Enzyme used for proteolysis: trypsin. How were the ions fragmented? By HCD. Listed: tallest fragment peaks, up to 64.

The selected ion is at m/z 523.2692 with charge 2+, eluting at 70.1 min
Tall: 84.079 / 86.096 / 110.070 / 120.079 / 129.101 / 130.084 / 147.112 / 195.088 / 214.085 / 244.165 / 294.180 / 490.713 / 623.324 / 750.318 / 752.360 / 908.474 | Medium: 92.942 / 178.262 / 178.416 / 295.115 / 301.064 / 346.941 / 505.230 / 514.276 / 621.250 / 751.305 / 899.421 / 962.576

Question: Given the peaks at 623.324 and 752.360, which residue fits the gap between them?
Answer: Subtraction gives 129.036, which matches the residue mass of glutamate (E) (129.043).

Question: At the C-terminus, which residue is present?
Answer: Lysine [K].

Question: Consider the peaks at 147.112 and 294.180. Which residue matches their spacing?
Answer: The difference is 147.068, which corresponds to phenylalanine (F), residue mass 147.068.

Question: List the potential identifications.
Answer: HGVTLDEFK, 0.99

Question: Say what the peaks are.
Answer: 86.096 immonium L/I; 110.070 immonium H; 120.079 immonium F; 129.101 y1-H2O; 130.084 y1-NH3; 147.112 y1; 195.088 b2; 294.180 y2; 505.230 int(LDEF); 623.324 b6; 752.360 b7; 899.421 b8; 908.474 y8

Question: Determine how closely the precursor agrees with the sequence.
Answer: Taking 523.2693 as the calculated m/z, the error equals -0.2 ppm.

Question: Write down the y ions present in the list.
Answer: y1, y2 and y8.

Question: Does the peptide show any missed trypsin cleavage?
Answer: No site was missed.

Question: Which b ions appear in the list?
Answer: b2, b6, b7 and b8.